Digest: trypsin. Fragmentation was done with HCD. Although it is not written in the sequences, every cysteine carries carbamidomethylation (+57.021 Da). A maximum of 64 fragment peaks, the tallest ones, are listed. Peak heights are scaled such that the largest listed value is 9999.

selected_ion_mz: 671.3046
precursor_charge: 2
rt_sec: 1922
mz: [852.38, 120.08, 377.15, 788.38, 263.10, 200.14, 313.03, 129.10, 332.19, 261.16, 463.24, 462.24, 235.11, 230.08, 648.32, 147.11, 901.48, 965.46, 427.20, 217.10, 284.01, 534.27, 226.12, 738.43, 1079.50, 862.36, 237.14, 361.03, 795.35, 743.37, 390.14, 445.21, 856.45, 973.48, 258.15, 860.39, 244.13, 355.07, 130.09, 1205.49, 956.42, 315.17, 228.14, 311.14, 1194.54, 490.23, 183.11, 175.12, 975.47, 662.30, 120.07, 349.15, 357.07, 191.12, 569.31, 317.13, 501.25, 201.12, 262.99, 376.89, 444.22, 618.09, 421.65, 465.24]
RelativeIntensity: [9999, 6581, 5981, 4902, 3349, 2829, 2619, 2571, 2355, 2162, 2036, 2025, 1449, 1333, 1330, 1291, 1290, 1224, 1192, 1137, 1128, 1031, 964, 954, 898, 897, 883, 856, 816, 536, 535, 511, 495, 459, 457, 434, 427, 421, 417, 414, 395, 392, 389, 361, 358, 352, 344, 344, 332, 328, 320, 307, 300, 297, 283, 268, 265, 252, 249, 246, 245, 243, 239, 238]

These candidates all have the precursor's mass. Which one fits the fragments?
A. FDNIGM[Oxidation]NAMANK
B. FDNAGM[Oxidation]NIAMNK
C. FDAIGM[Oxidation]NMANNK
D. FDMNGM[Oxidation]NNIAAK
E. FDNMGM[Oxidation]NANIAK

Final answer: A, FDNIGM[Oxidation]NAMANK. Matched b and y fragment ions: 14 for A, 8 for B, 5 for C, 4 for D and 6 for E.

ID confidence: 99%
Interpreted peaks:
y1	147.11
y2	261.16
y3	332.19
y4	463.24
y5	534.27
y6	648.32
y7	795.35
y8	852.38
y9	965.46
y10	1079.50
y11	1194.54
b2	263.10
b3	377.15
b4	490.23
y1-H2O	129.10
y1-NH3	130.09
y2-NH3	244.13
y3-NH3	315.17
y8-CH4SO	788.38
a2	235.11
a3	349.15
a4	462.24
parent-H2O 2+	662.30
int. NI-CO	200.14
int. NI	228.14
int. DN	230.08
int. GM[Oxidation]NA	390.14
imm. F	120.08